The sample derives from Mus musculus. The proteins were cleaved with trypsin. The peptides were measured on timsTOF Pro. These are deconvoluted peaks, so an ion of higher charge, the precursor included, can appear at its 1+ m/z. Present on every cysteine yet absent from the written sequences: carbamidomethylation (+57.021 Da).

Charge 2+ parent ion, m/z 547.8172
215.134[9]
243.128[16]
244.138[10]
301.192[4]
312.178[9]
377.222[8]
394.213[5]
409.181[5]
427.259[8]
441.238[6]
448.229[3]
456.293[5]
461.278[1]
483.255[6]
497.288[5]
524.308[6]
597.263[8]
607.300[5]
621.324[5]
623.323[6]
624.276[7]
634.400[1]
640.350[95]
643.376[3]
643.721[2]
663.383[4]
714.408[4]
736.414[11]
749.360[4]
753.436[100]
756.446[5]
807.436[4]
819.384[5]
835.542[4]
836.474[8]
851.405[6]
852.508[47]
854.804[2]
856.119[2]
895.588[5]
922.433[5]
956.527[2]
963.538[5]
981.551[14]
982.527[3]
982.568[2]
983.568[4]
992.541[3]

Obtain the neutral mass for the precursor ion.
Take the m/z, subtract 1.00728, multiply what remains by 2, and you get 1093.620 Da.

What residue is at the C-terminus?
Arginine, i.e. R.

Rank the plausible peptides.
LEVLSLQHR [almost certain, 99%]

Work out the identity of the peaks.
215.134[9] ?
243.128[16] ?
244.138[10] ?
301.192[4] ?
312.178[9] y2
377.222[8] y6^2+
394.213[5] ?
409.181[5] ?
427.259[8] ?
441.238[6] ?
448.229[3] ?
456.293[5] ?
461.278[1] ?
483.255[6] ?
497.288[5] ?
524.308[6] b5-18
597.263[8] ?
607.300[5] ?
621.324[5] ?
623.323[6] y5-17
624.276[7] ?
634.400[1] ?
640.350[95] y5
643.376[3] ?
643.721[2] ?
663.383[4] ?
714.408[4] ?
736.414[11] y6-17
749.360[4] ?
753.436[100] y6
756.446[5] ?
807.436[4] ?
819.384[5] ?
835.542[4] ?
836.474[8] ?
851.405[6] ?
852.508[47] y7
854.804[2] ?
856.119[2] ?
895.588[5] ?
922.433[5] ?
956.527[2] ?
963.538[5] y8-18
981.551[14] y8
982.527[3] ?
982.568[2] ?
983.568[4] ?
992.541[3] ?

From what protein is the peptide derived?
Dynein regulatory complex subunit 2 (Ccdc65, Q8VHI7), residues 416 to 424.

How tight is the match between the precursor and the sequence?
Computed m/z 547.8195, giving -4.1 ppm error.

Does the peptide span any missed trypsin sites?
Missed cleavages: none.